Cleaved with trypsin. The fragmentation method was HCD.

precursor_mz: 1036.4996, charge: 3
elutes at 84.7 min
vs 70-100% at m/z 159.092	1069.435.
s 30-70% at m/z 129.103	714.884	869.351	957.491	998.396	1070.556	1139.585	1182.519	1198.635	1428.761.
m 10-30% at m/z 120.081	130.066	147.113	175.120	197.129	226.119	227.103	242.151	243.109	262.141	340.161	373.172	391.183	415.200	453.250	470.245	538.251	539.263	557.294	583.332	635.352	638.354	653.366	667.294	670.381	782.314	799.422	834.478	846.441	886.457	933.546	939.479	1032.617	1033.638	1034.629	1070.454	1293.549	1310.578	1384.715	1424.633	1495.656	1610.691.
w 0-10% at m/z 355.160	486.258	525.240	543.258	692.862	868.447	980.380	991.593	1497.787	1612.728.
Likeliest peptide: not identified